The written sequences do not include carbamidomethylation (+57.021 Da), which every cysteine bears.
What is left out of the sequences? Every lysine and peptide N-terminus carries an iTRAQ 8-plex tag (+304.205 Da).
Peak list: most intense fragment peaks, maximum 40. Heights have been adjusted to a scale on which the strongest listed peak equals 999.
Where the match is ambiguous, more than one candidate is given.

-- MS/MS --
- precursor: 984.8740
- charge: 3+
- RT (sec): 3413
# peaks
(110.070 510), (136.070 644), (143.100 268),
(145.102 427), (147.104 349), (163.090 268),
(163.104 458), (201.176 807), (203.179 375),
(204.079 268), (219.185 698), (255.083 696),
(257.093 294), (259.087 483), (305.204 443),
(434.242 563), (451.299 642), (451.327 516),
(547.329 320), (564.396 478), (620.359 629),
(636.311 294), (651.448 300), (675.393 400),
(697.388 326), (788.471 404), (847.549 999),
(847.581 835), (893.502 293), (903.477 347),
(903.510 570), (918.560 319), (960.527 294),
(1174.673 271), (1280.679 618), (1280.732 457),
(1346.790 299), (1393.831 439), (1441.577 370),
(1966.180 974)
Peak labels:
mz,ion
110.070,H immonium
451.327,y1
547.329,b2
564.396,y2
675.393,b3
788.471,b4
847.549,y5
903.510,b5
960.527,b13 2+
1280.679,b8
Ranked matches: {"ELQLDYVDLYLIHWPVSIK": "99%"}
Modified residues: only the fixed ones; Formula: C127[13C]14H218N30[15N]2O36; Share of listed intensity explained: 27%; Bond coverage: 9 of 18; From protein: NADP-dependent oxidoreductase domain-containing protein (Ahy_A02g007102, A0A445EBL3); Protein positions: 103-121; Taxon: Arachis hypogaea; Residues whose order the peaks leave open: E1-L2, Y6-D8, L9-H13, P15-S17

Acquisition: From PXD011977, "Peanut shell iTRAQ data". The origin of the sample is Arachis hypogaea. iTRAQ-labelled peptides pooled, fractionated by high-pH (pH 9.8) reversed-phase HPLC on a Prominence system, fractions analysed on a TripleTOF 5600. Sample details: run type: fraction series; material: shell; extract: high-pH reversed-phase peptide fraction; itraq channels: mixed treatment conditions. Proteolysis: trypsin. The mass spectrometer used for acquisition was TripleTOF 5600.